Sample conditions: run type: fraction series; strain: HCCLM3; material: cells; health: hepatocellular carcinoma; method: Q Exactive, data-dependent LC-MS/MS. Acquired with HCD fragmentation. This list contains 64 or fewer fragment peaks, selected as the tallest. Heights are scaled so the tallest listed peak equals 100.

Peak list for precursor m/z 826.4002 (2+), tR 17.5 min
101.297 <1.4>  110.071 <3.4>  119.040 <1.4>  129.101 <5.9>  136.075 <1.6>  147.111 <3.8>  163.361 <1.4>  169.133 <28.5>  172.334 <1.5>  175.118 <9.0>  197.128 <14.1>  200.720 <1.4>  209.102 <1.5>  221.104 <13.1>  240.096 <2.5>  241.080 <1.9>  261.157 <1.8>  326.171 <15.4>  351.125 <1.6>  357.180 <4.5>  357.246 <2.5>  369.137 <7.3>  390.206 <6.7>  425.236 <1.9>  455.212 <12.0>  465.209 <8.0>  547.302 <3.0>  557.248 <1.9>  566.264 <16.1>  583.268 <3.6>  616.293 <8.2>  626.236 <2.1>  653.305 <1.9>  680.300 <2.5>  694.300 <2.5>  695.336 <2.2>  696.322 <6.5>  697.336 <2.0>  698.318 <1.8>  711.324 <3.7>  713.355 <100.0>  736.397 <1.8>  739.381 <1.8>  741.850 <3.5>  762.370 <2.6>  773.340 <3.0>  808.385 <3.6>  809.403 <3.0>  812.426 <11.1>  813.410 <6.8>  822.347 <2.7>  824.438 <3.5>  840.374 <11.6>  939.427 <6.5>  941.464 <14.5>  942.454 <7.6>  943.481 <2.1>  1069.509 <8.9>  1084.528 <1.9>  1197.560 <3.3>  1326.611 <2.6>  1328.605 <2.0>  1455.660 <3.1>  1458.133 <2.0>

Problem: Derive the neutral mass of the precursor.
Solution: 1650.786 Da = 2 × (m/z − 1.00728).

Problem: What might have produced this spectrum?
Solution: PVEEQQEVPPETNR
Conf.: 99%

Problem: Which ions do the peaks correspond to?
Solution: y1 +R (175.118), y3 +TN (390.206), y5 +PE (616.293), y6 +P (713.355), y7 +V (812.426), y8 +E (941.464), y9 +Q (1069.509), y10 +Q (1197.560), y11 +E (1326.611), y12 +E (1455.660), b2 +PV (197.128), b3 +E (326.171), b4 +E (455.212), b5 +Q (583.268), b6 +Q (711.324), b7 +E (840.374), b8 +V (939.427), y6-H2O (695.336), y6-NH3 (696.322), b6-NH3 (694.300), b7-H2O (822.347), a2 (169.133)

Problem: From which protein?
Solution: Aspartyl/asparaginyl beta-hydroxylase (ASPH, Q12797), residues 302 to 315.